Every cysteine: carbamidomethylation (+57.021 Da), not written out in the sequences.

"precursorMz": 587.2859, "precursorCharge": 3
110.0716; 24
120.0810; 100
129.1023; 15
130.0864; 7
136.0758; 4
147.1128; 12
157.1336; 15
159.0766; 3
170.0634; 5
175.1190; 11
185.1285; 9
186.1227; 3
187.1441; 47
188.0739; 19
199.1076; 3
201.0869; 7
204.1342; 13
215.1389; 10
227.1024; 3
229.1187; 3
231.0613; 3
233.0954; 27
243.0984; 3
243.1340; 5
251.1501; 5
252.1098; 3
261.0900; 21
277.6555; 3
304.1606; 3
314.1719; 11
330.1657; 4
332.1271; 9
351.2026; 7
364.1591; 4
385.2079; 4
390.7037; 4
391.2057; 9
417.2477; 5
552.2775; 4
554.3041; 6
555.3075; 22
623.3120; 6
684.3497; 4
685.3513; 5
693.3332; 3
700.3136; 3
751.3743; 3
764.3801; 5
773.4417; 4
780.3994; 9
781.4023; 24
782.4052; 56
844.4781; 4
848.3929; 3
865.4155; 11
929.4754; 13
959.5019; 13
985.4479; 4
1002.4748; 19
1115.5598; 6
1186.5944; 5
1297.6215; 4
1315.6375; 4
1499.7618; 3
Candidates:
- MEALEALHNQASNFGK (confidence 99%)
PTMs: none
Chemical formula: C75H118N22O25S
Calculated monoisotopic mass: 1758.8359 Da
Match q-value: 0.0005
Observed mass: 1758.836 Da
Assigned peaks: imm H 110.07, imm F 120.08, y1-H2O 129.10, y1-NH3 130.09, y1 147.11, int AL-CO 157.13, int AS 159.08, int AL 185.13, y2-H2O 186.12, int EA 201.09, y2 204.13, int LE-CO 215.14, a2 233.10, int LE 243.13, int LH 251.15, int HN 252.11, b2 261.09, int EAL 314.17, b3 332.13, y3 351.20, int ALEA 385.21, y5 552.28, y6 623.31, y7 751.37, y8-NH3 848.39, y8 865.42, y9-NH3 985.45, y9 1002.47, y10 1115.56, y11 1186.59, y12-H2O 1297.62, y12 1315.64, y14 1499.76

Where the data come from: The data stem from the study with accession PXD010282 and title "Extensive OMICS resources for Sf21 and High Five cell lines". Species listed for the study: Spodoptera frugiperda and Trichoplusia ni. Experimental condition: strain: Sf21; material: cells; extract: tryptic peptides, high pH reversed-phase prefractionated; method: MaxQuant Andromeda peak list, HCD FTMS. Digest: trypsin. Processing: isotope clusters collapsed and converted to charge 1; other peaks left as measured.